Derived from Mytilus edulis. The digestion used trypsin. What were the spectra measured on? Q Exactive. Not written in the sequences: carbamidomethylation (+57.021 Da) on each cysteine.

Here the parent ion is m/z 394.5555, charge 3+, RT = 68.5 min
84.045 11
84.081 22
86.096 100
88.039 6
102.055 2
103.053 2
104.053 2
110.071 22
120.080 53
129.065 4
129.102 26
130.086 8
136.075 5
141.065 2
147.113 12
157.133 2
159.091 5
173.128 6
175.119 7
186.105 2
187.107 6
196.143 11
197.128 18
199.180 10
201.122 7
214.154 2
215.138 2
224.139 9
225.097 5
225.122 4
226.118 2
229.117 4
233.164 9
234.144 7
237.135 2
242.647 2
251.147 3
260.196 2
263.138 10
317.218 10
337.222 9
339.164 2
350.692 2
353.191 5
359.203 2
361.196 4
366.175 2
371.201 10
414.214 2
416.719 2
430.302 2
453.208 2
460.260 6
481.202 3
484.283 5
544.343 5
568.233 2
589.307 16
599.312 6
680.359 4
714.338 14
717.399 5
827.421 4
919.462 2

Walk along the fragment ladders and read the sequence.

A precursor at m/z 394.5555 with charge 3+ means a neutral mass of 1180.645 Da.

y ladder, read from the C-terminal end, beginning with water plus a proton (19.018):
y1 147.113: +128.095 = K
y2 234.144: +87.031 = S
y3 371.201: +137.057 = H
y4 484.283: +113.082 = L/I
y5 599.312: +115.029 = D
y6 714.338: +115.026 = D
y7 827.421: +113.083 = L/I
How far from the last y ion to MH+? 354.23 = a gap (residues unknown)

So far the sequence reads [gap 354.23]LDDLHSK, with masses in place of the unread parts. Leu and Ile weigh the same, so both are written L.

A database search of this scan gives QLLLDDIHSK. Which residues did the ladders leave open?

354.23 Da is QLL, whose residues add up to 354.227.
The peptide's calculated mass is 1180.645 Da.

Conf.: very strong
Peak labels:
86.096,imm. L/I
129.102,y1-H2O
110.071,imm. H
84.081,imm. K-NH3
714.338,y6
147.113,y1
84.045,imm. Q-NH3
371.201,y3
224.139,b2-H2O
337.222,b3-H2O
130.086,y1-NH3
234.144,y2
201.122,int LD-CO
88.039,imm. D
599.312,y5
353.191,y3-H2O
225.097,int HS
484.283,y4
680.359,b6-H2O
827.421,y7
225.122,b2-NH3
229.117,int LD
481.202,int DDIH
251.147,int IH
214.154,a2
242.647,y4^2
453.208,int DIHS
414.214,y7^2
366.175,int DIH
186.105,y3^2